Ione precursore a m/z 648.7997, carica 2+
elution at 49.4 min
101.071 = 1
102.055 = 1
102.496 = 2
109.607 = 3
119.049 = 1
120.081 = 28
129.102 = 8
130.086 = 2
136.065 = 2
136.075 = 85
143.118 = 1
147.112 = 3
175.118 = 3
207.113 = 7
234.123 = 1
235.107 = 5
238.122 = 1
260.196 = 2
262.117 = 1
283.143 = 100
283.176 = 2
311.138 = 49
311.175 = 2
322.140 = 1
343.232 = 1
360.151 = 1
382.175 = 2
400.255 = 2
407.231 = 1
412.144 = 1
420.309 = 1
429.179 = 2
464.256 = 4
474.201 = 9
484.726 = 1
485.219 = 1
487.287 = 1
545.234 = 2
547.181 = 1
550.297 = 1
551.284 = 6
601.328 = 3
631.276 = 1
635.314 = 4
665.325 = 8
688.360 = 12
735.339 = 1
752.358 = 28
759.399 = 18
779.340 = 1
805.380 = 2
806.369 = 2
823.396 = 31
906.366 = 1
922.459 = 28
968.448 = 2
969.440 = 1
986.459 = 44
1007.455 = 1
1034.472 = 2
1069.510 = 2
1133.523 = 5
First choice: YFYASNSGM[Oxidation]LK [0.99]
Mods: oxidation on M9 | Molecular formula: C59H85N13O18S | Calculated mass: 1295.5856 Da | Mass error: -0.6 ppm | Matched intensity: 92% | Cleavages seen: 10 of 10 | Neutral mass: 1295.585 Da
Matched peaks: immonium F (120.081) | y1-H2O (129.102) | y1-NH3 (130.086) | immonium Y (136.075) | y1 (147.112) | internal YA-CO (207.113) | internal YA (235.107) | y2 (260.196) | a2 (283.143) | b2 (311.138) | internal YAS (322.140) | y3-CH4SO (343.232) | internal ASNS (360.151) | internal FYA (382.175) | y4-CH4SO (400.255) | y3 (407.231) | y4 (464.256) | b3 (474.201) | y9-H2O^2 (484.726) | y9-NH3^2 (485.219) | y5-CH4SO (487.287) | b4 (545.234) | y5 (551.284) | y6-CH4SO (601.328) | y6 (665.325) | y7-CH4SO (688.360) | y7-NH3 (735.339) | y7 (752.358) | y8-CH4SO (759.399) | y8-H2O (805.380) | y8-NH3 (806.369) | y8 (823.396) | y9-CH4SO (922.459) | y9-H2O (968.448) | y9-NH3 (969.440) | y9 (986.459) | y10 (1133.523)

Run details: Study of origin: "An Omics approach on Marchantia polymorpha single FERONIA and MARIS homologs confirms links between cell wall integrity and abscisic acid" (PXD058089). Origin (species): Marchantia polymorpha. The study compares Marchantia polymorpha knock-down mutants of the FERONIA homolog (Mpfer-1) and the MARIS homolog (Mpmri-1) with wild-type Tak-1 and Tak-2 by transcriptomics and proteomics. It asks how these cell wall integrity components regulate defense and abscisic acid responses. Experimental condition: run type: fraction series; material: thallus with rhizoids; pooled conditions: Tak-1, Tak-2, Mpfer-1, Mpmri-1; extract: strong cation exchange fractionation; fraction: SCX fraction 7. The protein sample was treated with trypsin for digestion. Instrument: Q Exactive Plus; fragmentation: HCD.